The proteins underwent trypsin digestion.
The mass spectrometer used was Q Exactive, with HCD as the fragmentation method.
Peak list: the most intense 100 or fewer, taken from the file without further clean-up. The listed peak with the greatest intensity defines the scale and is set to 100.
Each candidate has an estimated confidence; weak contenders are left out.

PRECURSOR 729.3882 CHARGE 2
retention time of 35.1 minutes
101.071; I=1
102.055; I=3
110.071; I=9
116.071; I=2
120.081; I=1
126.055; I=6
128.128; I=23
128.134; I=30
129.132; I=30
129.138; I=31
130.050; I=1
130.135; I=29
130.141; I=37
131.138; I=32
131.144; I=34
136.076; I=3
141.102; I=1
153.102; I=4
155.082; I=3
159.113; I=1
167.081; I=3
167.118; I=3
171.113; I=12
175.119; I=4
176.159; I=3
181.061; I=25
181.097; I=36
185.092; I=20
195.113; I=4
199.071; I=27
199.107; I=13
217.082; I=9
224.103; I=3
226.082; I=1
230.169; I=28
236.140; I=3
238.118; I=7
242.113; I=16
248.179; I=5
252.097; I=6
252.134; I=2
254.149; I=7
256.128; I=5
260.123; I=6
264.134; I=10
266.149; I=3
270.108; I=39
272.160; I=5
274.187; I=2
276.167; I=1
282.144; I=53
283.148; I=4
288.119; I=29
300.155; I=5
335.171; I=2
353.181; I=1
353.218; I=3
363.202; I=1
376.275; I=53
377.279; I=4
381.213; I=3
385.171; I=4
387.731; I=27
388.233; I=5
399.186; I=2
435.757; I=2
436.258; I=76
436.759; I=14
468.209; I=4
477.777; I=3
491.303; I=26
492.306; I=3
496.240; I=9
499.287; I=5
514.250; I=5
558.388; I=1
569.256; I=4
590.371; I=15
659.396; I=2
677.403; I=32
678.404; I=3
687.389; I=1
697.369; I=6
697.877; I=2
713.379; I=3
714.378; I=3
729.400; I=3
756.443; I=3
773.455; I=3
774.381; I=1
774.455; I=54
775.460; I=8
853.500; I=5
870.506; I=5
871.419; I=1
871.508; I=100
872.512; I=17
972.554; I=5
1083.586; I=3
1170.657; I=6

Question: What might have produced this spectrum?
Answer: (ac)-SSAPTTPPSVDK(tmt) (prob. 99%)

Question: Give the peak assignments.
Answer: 102.055 a1; 128.128 tag reporter; 128.134 tag reporter; 129.132 tag reporter; 129.138 tag reporter; 130.135 tag reporter; 130.141 tag reporter; 131.138 tag reporter; 131.144 tag reporter; 167.081 int(PS-H2O); 167.118 int(PP-CO); 171.113 int(PT-CO); 181.097 int(PT-H2O); 185.092 int(PS); 195.113 int(PP); 199.071 b2-H2O; 199.107 int(PT); 217.082 b2; 230.169 tag ion; 238.118 int(SAP-H2O); 256.128 int(SAP); 260.123 a3; 264.134 int(PPS-H2O); 270.108 b3-H2O; 282.144 int(PPS); 283.148 int(PPS) M+1; 288.119 b3; 300.155 int(PTT); 376.275 y1; 377.279 y1 M+1; 381.213 int(PPSV); 385.171 b4; 399.186 int(PSVD); 436.258 y6^2+; 436.759 y6^2+ M+1; 468.209 b5-H2O; 477.777 y7-H2O^2+; 491.303 y2; 492.306 y2 M+1; 496.240 int(PPSVD); 569.256 b6-H2O; 590.371 y3; 659.396 y4-H2O; 677.403 y4; 678.404 y4 M+1; 756.443 y5-H2O; 774.455 y5; 775.460 y5 M+1; 853.500 y6-H2O; 871.508 y6; 872.512 y6 M+1; 972.554 y7; 1170.657 y9

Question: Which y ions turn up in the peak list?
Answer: y1, y2, y3, y4, y5, y6, y7 and y9.

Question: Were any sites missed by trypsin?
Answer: None present.

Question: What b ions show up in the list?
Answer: b2, b3 and b4.

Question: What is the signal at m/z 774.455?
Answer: The signal at m/z 774.455 is annotated y5: the last 5 residues (PSVDK), charge 1+.